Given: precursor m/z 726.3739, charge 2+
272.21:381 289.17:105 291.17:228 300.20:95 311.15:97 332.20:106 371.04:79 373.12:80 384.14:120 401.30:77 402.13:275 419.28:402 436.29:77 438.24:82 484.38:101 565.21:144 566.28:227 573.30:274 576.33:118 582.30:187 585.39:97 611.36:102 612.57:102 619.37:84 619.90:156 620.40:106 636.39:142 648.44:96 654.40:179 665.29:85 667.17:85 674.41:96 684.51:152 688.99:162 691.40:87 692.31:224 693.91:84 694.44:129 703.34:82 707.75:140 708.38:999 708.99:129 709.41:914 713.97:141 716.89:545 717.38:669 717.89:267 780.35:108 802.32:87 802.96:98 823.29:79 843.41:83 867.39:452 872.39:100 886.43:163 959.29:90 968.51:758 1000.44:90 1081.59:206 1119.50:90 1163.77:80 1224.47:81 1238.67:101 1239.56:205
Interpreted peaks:
289.17	y(3)+
566.28	y(5)+
665.29	y(6)+
780.35	y(7)+
867.39	y(8)+
968.51	y(9)+
1081.59	y(10)+
1239.56	y(12)+
620.40	y(12)++
300.20	b(3)+
371.04	b(4)+
484.38	b(5)+
585.39	b(6)+
886.43	b(9)+
1000.44	b(10)+
654.40	b(7)-H2O+
272.21	a(3)+
717.38	precursor-H2O++
Leading candidate: VISALTSDVNYGGR (99%)
Modifications: none; Theoretical neutral mass: 1450.7416 Da; Share of listed intensity explained: 34%; Bond coverage: 10 of 13; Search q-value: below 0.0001; Protein match: Dynein heavy chain (AB1Y20_006588, A0AB34J026); Position in protein: 3674-3687; Species: Prymnesium parvum; Precursor neutral mass: 1450.733 Da; Order taken from the database: V1-I2, G12-R14

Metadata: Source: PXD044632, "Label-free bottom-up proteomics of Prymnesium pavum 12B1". The biological source of the sample is Prymnesium parvum. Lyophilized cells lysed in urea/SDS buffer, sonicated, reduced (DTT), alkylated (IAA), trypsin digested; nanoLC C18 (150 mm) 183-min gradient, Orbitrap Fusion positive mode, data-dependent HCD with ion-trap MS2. Sample details: strain: 12B1; material: lyophilized cell pellet; extract: tryptic peptides (urea/SDS lysate). Digestion protease: trypsin. Acquisition details: instrument Orbitrap Fusion, fragmentation CID. Fragment masses are of low resolution, good to about 0.5 m/z.